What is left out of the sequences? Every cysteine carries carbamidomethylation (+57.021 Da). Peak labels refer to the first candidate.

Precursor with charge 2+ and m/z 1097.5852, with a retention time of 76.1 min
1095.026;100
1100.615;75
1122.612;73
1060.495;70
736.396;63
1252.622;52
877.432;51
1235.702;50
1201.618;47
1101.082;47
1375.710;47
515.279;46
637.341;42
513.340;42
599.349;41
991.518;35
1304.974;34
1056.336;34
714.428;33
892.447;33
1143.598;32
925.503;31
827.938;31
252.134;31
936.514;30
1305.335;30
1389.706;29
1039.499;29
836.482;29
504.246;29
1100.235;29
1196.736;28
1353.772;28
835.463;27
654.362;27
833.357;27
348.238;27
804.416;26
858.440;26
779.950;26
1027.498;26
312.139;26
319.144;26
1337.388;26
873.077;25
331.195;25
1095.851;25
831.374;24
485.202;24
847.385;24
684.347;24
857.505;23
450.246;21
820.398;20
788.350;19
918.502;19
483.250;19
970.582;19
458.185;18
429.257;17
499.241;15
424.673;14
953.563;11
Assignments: 637.341 -> y5; 736.396 -> y6 +V; 835.463 -> y7 +V; 936.514 -> y8 +T; 1122.612 -> y10 +SV; 1235.702 -> y11 +I; 918.502 -> y8-18
Potential peptides:
  GASISSSLQQISVTVVTDFVR (0.90)
Modified residues: none | Molecular formula: C95H160N26O33 | Calculated mass: 2193.1641 Da | Error: -3.8 ppm | Share of listed intensity explained: 15% | Bond coverage: 6 of 20 | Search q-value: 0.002 | Order not fixed by the main ion series: G1-Q10, S12-V13, T17-R21

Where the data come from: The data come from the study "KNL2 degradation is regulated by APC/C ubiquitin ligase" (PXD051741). Species sampled: Arabidopsis thaliana. Proteins were proteolysed with trypsin. Mass spectrometer used: maXis.